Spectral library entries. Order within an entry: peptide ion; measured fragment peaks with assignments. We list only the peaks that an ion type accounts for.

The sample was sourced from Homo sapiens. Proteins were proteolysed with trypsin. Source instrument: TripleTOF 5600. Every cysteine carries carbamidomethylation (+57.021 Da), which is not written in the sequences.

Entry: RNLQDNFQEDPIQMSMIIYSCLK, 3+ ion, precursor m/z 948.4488
339.205	43	internal PIQ
384.241	29	b3
512.290	22	b4
627.332	50	b5
652.316	23	y5-H2O
670.321	100	y5
741.377	52	b6
783.386	50	y13-H2O++
865.424	43	b14++
888.423	21	b7
896.505	57	y7
1016.478	21	b8
1114.580	59	y9
1145.542	36	b9
1243.568	30	b10-NH3
1245.610	57	y10
1260.582	72	b10
1373.658	38	y11
1470.713	58	b12
1486.754	14	y12
Match probability: 99%

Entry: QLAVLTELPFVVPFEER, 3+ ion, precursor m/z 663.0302
242.148	16	b2
304.160	14	y2
313.182	13	b3
339.162	23	y5++
525.339	23	b5
609.354	13	b6-NH3
660.301	14	y5-NH3
677.327	100	y5
737.428	41	b7-H2O
755.436	43	b7
776.383	46	y6
868.519	43	b8
875.454	33	y7
1022.527	58	y8
1119.604	71	y9
1232.688	11	y10
Match probability: 99%

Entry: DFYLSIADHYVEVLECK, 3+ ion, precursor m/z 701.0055
235.104	100	a2
290.117	10	y2-NH3
392.184	8	internal YVE
418.172	15	y3-H2O
426.164	15	b3
436.189	10	y3
549.267	14	y4
646.297	10	y10++
738.371	12	y12++
781.885	48	y13++
838.438	12	y14++
919.945	19	y15++
920.441	26	y15++ isotope
1039.533	17	y8
1362.648	23	y11
Match probability: 99%

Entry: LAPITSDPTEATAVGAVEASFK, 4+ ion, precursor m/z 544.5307
86.095	18	L/I immonium
282.180	8	b3
294.180	32	y2
300.156	8	internal AVE
312.190	13	internal PIT
340.683	8	y6++
381.213	27	y3
395.262	7	b4
452.248	43	y4
514.251	74	internal PITSD
563.286	17	y5-H2O
581.292	100	y5
680.368	35	y6
751.394	14	y7
808.412	98	y8
907.484	15	y9
978.521	14	y10
1079.560	8	y11
Match probability: 99%

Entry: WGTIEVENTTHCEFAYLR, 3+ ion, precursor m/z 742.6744
120.084	100	F immonium
136.077	42	Y immonium
159.094	61	W immonium
244.107	31	b2
345.153	30	b3
451.263	27	y3
649.310	27	y10++
669.383	38	y5
706.333	33	y11++
761.837	30	y12-H2O++
798.406	30	y6
820.374	34	y13++
875.896	34	y14-H2O++
884.903	25	y14++
1095.509	95	y8
1297.613	23	y10
1411.662	21	y11
Match probability: 99%